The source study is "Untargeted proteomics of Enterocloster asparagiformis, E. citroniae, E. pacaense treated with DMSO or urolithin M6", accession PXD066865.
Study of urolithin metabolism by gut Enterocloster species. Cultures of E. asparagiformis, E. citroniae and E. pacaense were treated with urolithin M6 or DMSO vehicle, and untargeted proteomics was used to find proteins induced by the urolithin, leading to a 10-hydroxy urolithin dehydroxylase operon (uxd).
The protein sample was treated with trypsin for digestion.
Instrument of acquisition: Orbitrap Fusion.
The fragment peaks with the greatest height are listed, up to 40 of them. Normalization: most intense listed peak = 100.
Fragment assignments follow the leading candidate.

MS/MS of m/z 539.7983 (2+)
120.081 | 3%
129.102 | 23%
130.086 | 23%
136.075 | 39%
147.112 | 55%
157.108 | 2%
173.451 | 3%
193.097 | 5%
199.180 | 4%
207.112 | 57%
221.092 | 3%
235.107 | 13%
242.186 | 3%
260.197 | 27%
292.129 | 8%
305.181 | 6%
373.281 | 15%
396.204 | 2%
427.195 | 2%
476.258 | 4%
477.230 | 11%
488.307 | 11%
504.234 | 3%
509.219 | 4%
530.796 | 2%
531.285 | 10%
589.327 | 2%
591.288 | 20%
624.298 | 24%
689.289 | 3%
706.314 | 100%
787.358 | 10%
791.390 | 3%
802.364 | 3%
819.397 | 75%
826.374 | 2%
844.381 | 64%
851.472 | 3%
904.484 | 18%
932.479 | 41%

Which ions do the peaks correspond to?
m/z 147.112: y1 +K
m/z 260.197: y2 +I
m/z 373.281: y3 +I
m/z 488.307: y4 +D
m/z 476.258: b4
m/z 591.288: b5 +D
m/z 706.314: b6 +D
m/z 819.397: b7 +I
m/z 932.479: b8 +I
m/z 129.102: y1-H2O
m/z 130.086: y1-NH3
m/z 242.186: y2-H2O
m/z 904.484: y8-H2O
m/z 689.289: b6-NH3
m/z 802.364: b7-NH3
m/z 530.796: prec-H2O++
m/z 531.285: prec-NH3++
m/z 193.097: int GY-CO
m/z 221.092: int GY
m/z 136.075: Y immonium

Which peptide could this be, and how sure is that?
RGYVDDIIK
Chance of being right: 0.99
Likely co-fragmented peptide: AYGYFGDSAK/2 at m/z 539.75, with b2 235.107, b3 292.129, y3 305.181, y5 477.230, y6 624.298, y7 787.358, y8 844.381